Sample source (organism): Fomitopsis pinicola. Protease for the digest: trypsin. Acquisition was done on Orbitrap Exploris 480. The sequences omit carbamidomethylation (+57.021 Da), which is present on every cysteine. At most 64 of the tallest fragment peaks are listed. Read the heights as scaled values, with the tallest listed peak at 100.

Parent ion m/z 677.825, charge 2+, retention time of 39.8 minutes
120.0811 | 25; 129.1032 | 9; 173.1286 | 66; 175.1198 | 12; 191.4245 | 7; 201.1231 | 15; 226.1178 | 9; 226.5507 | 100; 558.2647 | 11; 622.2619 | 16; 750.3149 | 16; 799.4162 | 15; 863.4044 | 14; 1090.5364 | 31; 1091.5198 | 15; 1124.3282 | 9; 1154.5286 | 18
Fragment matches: y1 = 175.12, y5 = 622.26, y6 = 750.31, y7 = 863.40, y10 = 1154.53, b2 = 201.12, y5-CH4SO = 558.26, a2 = 173.13, immonium F = 120.08
Plausible peptides:
* TVSGFLQGM[Oxidation]QDR (0.90)
Modified residues: oxidation on M9; Formula: C56H91N17O20S; Calculated mass: 1353.6347 Da; Share of listed intensity explained: 50%; Bonds covered: 5 of 11